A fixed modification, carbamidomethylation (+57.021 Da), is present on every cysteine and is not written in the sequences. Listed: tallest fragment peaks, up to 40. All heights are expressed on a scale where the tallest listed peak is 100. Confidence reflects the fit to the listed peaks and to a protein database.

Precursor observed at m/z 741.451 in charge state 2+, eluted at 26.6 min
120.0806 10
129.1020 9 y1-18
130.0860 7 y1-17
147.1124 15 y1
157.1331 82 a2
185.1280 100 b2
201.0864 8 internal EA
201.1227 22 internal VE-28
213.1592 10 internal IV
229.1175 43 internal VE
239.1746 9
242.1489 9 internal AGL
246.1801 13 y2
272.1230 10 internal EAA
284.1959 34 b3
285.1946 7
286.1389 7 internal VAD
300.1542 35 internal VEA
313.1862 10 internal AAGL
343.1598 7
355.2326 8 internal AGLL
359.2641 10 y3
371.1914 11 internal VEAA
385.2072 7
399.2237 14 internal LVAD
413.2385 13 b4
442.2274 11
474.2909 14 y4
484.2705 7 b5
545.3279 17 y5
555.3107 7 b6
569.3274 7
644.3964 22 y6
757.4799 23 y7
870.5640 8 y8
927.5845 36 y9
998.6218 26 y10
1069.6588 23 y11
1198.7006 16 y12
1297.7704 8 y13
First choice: AIVEAAGLLVADIVK
Probability: 99%
Competing matches: nothing close
PTMs: none; Chemical formula: C68H120N16O20; Explained intensity: 92%; Cleavages seen: 13 of 14; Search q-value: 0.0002; Observed mass: 1480.887 Da

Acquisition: The digesting enzyme was trypsin. Acquisition: HCD on Q Exactive HF.